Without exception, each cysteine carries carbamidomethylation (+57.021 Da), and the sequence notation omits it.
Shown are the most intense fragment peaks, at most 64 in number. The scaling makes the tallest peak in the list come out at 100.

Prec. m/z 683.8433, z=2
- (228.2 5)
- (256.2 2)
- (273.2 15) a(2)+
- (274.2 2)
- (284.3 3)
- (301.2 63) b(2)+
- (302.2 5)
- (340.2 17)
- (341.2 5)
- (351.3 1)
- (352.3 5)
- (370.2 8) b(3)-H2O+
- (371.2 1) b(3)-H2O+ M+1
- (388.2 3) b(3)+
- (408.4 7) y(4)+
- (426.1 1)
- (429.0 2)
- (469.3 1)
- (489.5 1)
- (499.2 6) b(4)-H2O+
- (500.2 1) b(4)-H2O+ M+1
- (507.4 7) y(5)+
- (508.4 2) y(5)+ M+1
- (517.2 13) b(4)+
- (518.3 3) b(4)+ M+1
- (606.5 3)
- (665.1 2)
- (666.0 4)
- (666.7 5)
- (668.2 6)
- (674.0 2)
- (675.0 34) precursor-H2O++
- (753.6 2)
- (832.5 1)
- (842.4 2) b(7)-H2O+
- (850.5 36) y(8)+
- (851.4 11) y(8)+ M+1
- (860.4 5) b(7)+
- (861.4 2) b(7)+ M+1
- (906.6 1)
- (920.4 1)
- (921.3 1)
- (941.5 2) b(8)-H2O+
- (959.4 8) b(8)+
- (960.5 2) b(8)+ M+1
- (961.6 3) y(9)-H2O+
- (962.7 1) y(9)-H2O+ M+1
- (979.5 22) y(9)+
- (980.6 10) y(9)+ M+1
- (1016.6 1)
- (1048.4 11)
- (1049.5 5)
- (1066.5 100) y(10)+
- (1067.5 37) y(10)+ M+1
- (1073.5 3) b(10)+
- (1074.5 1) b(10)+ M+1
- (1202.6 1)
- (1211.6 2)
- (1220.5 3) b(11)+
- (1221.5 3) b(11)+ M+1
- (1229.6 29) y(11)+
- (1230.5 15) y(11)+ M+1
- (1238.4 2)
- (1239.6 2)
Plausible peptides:
- HYSEPFVVGGFK	very strong
PTMs: none | Chemical formula: C66H91N15O17 | Precursor mass error: +0.2 ppm | Share of listed intensity explained: 82% | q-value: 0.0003 | Order not shown by the fragments: P5-V7

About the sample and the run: Sample source (organism): Oryza sativa. Recorded for this sample: material: undifferentiated cultured cells; extract: tryptic digest. enzyme=trypsin. Spectra were acquired on LTQ Orbitrap. The fragment scans are low resolution (about ±0.5 m/z).